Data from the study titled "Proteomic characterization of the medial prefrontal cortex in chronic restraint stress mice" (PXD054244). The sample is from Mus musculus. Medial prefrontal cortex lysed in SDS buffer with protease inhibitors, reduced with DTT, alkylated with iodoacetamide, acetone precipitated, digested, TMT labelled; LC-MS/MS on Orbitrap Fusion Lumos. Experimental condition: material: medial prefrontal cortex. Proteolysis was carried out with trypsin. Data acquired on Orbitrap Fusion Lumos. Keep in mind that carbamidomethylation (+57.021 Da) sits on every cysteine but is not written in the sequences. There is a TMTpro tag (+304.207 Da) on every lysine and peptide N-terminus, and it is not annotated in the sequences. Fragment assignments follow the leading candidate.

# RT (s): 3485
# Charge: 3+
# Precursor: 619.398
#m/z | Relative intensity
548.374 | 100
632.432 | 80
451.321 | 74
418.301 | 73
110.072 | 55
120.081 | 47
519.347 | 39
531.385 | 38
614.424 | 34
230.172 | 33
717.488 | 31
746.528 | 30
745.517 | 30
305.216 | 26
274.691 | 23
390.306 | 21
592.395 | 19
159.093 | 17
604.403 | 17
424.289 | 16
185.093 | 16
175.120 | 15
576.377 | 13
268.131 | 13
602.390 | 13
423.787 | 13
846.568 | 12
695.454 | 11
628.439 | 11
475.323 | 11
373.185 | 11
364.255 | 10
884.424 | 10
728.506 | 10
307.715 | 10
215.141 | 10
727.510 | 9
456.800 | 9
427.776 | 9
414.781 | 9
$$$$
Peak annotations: 451.321 (y1 +K), 548.374 (y2 +P), 274.691 (y2(2+)), 418.301 (b1 +L), 531.385 (b2 +I), 632.432 (b3 +T), 745.517 (b4 +I), 846.568 (b5 +T), 614.424 (b3-H2O), 727.510 (b4-H2O), 390.306 (a1), 215.141 (internal-IT), 120.081 (immonium F), 305.216 (tag ion)
Top candidate: LITITTTLFPK
ID confidence: 0.99
Also possible: -
PTMs: only the fixed ones
Chemical formula: C76[13C]14H152N14[15N]4O22
Theoretical neutral mass: 1855.1680 Da
Share of listed intensity explained: 56%
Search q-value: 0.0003
From protein: Protein furry homolog (Fry, E9Q8I9)
Residues: 430-440
Taxon: Mus musculus
Observed mass: 1855.172 Da